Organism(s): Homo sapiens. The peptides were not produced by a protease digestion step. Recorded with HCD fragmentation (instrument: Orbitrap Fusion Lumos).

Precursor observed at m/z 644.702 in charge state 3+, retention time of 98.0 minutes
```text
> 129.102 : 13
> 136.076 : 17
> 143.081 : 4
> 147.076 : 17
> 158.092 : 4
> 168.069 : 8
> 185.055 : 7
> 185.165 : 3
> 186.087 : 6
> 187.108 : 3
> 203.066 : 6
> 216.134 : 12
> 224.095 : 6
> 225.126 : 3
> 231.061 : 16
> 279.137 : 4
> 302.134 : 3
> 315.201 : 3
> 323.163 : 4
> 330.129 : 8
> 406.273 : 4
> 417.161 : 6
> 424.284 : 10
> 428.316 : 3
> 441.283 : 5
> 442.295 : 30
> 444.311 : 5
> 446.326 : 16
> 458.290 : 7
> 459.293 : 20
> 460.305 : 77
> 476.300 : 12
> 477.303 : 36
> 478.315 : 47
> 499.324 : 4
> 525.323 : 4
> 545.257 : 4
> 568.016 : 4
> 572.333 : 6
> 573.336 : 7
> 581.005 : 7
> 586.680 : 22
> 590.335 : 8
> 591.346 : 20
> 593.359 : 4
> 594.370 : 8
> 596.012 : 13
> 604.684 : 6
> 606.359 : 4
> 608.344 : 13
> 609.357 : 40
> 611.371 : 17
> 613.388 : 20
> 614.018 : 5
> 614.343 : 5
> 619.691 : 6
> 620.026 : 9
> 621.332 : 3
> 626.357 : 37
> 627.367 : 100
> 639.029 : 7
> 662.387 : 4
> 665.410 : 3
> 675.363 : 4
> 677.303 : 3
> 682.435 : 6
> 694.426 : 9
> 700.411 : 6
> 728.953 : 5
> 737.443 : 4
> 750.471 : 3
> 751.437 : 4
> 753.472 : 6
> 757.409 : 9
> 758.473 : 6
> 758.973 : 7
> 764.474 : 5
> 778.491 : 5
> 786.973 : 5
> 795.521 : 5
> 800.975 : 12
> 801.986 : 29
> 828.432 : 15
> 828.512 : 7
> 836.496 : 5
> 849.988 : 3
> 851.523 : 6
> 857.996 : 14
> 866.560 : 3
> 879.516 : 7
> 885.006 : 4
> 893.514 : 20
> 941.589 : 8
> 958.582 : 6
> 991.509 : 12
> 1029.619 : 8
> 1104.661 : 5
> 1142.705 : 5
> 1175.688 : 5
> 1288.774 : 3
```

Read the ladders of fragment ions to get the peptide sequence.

For precursor m/z 644.702 and charge 3+: neutral mass 1931.084 Da.

y series, read from the C-terminus, beginning at water plus a proton (19.018):
y? 147.076: +128.058 = a gap that could be Q, or A + G
y? 700.411: +553.335 = a stretch that the mass alone does not identify
y? 828.512: +128.101 = K
y? 941.589: +113.077 = L/I
y? 1104.661: +163.072 = Y
y? 1175.688: +71.027 = A
y? 1288.774: +113.086 = L/I
Delta mass, final y ion to intact peptide (MH+): 643.32 = a stretch that the mass alone does not identify

b-ion ladder, read starting at the N-terminus, from a single proton (1.007):
b2 231.061: +230.054 = a mass that would fit D + D
b3 330.129: +99.068 = V
b4 417.161: +87.032 = S
b5 545.257: +128.096 = K
b7 757.409: +212.152 = a gap that could be L/I + V
b9 991.509: +234.100 = a gap that could be A + Y, or F + S, or H + P

Across the two ladders, b 545.257 to the complement of y 1288.774: 99.07 = V

Putting the steps together: <230.054>VSKVLAYLK<553.335><128.058>. This is not a full sequence. L = Leu or Ile.

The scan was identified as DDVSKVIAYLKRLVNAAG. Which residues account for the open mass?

230.054 Da is DD, whose residues add up to 230.054.
553.335 Da is RLVNA, whose residues add up to 553.334.
128.058 Da is AG, whose residues add up to 128.059.
Its calculated mass is 1931.084 Da, and the precursor gives 1931.084.

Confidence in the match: 99%
Assignments: Imm-Y 136.076, y2 147.076, a2 203.066, b2 231.061, a3 302.134, int VSK 315.201, b3 330.129, b4 417.161, b5 545.257, y16^3 568.016, y17^3 606.359, parent-17^3 639.029, y13^2 694.426, y7 700.411, b13^2 751.437, b7 757.409, y14^2 758.473, y14^2 13C 758.973, b14^2 800.975, y15^2 801.986, y8 828.512, y16^2 851.523, b15^2 857.996, b16-17^2 885.006, b16^2 893.514, y9 941.589, b9 991.509, y10 1104.661, y11 1175.688, y12 1288.774